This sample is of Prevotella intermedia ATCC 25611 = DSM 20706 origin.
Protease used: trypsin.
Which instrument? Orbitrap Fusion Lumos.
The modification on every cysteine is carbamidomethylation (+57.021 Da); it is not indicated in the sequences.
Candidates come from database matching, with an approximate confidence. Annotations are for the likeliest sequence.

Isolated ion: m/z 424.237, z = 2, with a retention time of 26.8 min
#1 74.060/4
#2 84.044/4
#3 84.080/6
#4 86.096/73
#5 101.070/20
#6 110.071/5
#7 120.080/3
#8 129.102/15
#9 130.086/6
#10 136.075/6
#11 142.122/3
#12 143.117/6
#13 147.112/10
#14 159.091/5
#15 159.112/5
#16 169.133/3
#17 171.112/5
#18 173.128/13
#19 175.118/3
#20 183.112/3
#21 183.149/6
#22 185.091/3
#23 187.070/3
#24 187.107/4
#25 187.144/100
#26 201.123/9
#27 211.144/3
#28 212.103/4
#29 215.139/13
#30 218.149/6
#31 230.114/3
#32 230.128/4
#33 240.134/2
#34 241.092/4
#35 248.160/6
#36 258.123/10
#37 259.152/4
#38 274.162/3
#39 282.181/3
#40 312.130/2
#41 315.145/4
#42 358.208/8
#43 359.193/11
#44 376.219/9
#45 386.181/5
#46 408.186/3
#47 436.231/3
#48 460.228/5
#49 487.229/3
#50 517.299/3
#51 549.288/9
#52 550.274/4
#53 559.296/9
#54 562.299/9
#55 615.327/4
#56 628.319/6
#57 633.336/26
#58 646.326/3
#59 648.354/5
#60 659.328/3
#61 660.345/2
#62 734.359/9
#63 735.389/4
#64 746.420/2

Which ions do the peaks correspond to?
74.060 = a1, 84.044 = imm Q-NH3, 84.080 = imm K-NH3, 86.096 = imm L/I, 101.070 = imm Q, 129.102 = y1-H2O, 130.086 = y1-NH3, 147.112 = y1, 159.091 = imm W, 187.144 = a2, 212.103 = internal QT-H2O, 215.139 = b2, 230.114 = internal QT, 230.128 = internal AW-CO, 248.160 = y2, 258.123 = internal AW, 315.145 = internal WQ, 358.208 = y3-H2O, 359.193 = y3-NH3, 376.219 = y3, 386.181 = internal AWQ, 487.229 = internal AWQT, 562.299 = y4, 615.327 = y5-H2O, 633.336 = y5, 746.420 = y6

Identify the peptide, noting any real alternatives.
TLAWQTK
Confidence: near certain